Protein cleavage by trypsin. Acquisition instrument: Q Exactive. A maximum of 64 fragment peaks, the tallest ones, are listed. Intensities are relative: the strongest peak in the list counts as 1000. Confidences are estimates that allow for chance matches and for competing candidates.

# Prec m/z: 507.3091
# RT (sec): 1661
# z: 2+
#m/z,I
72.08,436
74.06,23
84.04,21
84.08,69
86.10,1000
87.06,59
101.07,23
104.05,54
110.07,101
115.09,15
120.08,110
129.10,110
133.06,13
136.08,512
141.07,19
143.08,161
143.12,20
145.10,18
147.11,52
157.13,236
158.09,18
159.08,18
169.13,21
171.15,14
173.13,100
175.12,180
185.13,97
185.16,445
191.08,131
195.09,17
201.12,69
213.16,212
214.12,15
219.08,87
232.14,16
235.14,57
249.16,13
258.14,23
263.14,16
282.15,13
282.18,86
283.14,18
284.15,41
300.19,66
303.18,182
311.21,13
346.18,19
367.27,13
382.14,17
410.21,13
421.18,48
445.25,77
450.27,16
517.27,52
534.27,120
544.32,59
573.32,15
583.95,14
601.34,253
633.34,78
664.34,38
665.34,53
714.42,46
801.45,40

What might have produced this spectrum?
VLSLGVVNGR
P(correct): 99%

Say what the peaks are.
72.08 immonium V, 86.10 immonium L/I, 87.06 immonium N, 158.09 y1-NH3, 173.13 int(LS-CO), 175.12 y1, 185.16 a2, 201.12 int(LS), 213.16 b2, 214.12 int(VN), 232.14 y2, 258.14 int(SLG), 282.18 b3-H2O, 300.19 b3, 346.18 y3, 445.25 y4, 544.32 y5, 601.34 y6, 714.42 y7, 801.45 y8

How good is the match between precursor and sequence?
Taking 507.3087 as the calculated m/z, the error equals +0.7 ppm.